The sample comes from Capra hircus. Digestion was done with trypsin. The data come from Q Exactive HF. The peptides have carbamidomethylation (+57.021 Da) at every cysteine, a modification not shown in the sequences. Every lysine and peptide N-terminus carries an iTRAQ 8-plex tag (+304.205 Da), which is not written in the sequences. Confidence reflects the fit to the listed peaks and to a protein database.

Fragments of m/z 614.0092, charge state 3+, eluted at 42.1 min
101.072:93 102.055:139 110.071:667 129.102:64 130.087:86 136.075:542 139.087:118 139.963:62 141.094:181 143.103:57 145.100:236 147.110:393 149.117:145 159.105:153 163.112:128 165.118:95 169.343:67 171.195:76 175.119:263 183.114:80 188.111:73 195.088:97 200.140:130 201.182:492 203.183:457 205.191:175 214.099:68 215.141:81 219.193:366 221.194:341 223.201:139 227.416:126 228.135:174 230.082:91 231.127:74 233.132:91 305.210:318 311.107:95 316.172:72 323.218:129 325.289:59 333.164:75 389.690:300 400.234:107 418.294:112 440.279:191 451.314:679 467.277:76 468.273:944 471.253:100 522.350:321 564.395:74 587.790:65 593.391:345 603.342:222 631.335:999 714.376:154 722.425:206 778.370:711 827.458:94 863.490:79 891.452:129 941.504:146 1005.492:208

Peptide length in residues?
10 residues long.

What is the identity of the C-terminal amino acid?
Lysine, K.

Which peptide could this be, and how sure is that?
YYM(ox)LNIEAAK
Estimated probability: 0.99

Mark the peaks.
102.055 → Imm-E
136.075 → Imm-Y
228.135 → internal-LN
305.210 → tag ion
440.279 → a1
451.314 → y1
468.273 → b1
522.350 → y2
593.391 → y3
603.342 → a2
631.335 → b2
714.376 → b3-CH4SO
722.425 → y4
778.370 → b3
827.458 → b4-CH4SO
891.452 → b4
1005.492 → b5